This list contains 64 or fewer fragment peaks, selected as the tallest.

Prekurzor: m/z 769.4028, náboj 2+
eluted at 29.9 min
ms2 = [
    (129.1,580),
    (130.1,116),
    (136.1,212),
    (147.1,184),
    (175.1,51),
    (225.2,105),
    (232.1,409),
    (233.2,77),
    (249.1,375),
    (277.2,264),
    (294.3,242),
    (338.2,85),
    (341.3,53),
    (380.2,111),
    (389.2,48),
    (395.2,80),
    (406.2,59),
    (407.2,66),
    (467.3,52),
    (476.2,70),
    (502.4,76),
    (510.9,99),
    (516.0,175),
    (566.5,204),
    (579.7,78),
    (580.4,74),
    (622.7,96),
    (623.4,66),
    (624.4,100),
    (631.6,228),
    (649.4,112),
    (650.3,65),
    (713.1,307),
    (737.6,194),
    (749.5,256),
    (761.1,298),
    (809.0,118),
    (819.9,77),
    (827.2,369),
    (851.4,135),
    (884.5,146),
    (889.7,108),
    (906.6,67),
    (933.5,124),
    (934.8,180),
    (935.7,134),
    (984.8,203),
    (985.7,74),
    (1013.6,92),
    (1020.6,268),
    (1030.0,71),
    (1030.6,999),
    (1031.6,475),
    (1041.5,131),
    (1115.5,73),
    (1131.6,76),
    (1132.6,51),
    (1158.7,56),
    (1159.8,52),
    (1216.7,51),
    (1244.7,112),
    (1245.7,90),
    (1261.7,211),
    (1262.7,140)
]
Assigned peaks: 1030.6 y(8) | 129.1 y(1)-H2O | 1031.6 y(8) M+1 | 249.1 a(2) | 713.1 y(11)++ | 277.2 b(2) | 294.3 y(2) | 631.6 y(10)++ | 136.1 Imm-Y | 1261.7 y(10) | 566.5 b(9)++ | 147.1 y(1) | 516.0 y(8)++ | 1262.7 y(10) M+1 | 933.5 y(7) | 649.4 y(5) | 1244.7 b(10) | 380.2 b(3) | 1013.6 y(8)-NH3 | 1245.7 b(10) M+1 | 1131.6 b(9) | 502.4 b(8)++ | 407.2 y(3) | 1158.7 y(9) | 1159.8 y(9) M+1 | 467.3 y(7)++ | 1132.6 b(9) M+1 | 1216.7 a(10) | 389.2 y(3)-H2O
Rank 1: IYCKPHFNQLFK
Reliability: 0.99
Modifications: none
Molecular formula: C74H108N18O16S
Calculated mass: 1536.7911 Da
From protein: LIM domain and actin-binding protein 1 (Lima1, Q9ERG0)
Protein positions: 434-445
Observed mass: 1536.791 Da

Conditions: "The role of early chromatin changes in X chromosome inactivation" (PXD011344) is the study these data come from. Species: Mus musculus. Sample details: strain: TX1072 female embryonic stem cell line or derived clone; material: embryonic stem cell nuclear extract; extract: anti-FLAG immunoprecipitation, on-bead digest. Proteolysis was carried out with trypsin. Mass spectrometer: Orbitrap Fusion. Fragmentation method: HCD. Fragment masses are of low resolution, good to about 0.5 m/z.